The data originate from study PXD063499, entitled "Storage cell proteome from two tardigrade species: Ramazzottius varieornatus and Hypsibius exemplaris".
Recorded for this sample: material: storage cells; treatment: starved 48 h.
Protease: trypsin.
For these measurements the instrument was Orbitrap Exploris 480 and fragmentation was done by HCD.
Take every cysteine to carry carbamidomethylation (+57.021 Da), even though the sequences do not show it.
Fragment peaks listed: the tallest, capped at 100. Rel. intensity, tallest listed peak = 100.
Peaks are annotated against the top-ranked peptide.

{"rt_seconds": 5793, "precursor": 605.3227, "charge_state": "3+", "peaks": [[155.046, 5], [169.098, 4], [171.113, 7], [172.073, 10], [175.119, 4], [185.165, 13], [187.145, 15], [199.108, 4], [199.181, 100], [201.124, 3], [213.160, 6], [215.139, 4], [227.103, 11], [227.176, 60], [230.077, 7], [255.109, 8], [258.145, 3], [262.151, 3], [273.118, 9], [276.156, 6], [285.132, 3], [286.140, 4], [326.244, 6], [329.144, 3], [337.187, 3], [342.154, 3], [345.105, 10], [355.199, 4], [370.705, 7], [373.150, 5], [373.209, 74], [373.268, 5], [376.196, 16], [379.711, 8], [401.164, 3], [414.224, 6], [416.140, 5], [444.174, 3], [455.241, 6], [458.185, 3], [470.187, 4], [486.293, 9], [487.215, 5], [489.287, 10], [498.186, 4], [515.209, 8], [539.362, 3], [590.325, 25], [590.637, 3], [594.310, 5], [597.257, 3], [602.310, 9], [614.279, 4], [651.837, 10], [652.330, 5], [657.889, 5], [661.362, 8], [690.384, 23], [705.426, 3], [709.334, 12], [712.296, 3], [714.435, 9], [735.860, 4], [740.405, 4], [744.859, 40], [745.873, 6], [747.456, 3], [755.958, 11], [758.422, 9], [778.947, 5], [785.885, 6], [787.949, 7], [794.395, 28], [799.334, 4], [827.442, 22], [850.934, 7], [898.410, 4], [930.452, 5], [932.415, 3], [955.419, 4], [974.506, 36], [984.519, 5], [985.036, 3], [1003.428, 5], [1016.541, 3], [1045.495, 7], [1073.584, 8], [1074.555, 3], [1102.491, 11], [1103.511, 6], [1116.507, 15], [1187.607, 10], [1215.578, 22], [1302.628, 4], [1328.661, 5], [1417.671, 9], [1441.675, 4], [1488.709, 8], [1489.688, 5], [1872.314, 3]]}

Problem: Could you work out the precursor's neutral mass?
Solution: The expression (m/z − 1.00728) × 3 evaluates to 1812.946 Da.

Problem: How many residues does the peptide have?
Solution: 16 residues in total.

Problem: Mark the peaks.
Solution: 276.156 (y2 +EK) | 373.209 (y3 +P) | 486.293 (y4 +L) | 690.384 (y6 +GF) | 827.442 (y7 +H) | 414.224 (y7++) | 974.506 (y8 +F) | 1073.584 (y9 +V) | 1187.607 (y10 +N) | 594.310 (y10++) | 651.837 (y11++ +D) | 1417.671 (y12 +D) | 709.334 (y12++) | 1488.709 (y13 +A) | 744.859 (y13++) | 794.395 (y14++ +V) | 850.934 (y15++ +L) | 227.176 (b2 +IL) | 326.244 (b3 +V) | 1328.661 (b12) | 258.145 (y2-H2O) | 355.199 (y3-H2O) | 337.187 (y6-NH3++) | 735.860 (y13-H2O++) | 785.885 (y14-NH3++) | 199.181 (a2) | 171.113 (VA internal) | 185.165 (LV-CO internal) | 199.108 (PE-CO internal) | 213.160 (LV internal) | 227.103 (PE internal) | 230.077 (DN internal) | 285.132 (FH internal) | 286.140 (VAD internal) | 329.144 (DNV internal) | 342.154 (FHG internal) | 345.105 (DDN internal) | 401.164 (VADD internal) | 416.140 (ADDN internal) | 444.174 (DDNV internal) | 455.241 (HGFL internal)

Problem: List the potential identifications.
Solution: ILVADDNVFHGFLPEK
Confidence: almost certain

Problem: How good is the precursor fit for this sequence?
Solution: Expected m/z 605.3210; deviation +2.9 ppm.

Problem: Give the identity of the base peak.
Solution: That's a2 at m/z 199.181, in other words the first 2 residues (IL), charge 1+, minus CO.

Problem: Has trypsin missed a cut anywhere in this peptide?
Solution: Missed cleavages: none.

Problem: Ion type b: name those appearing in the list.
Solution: b2, b3 and b12.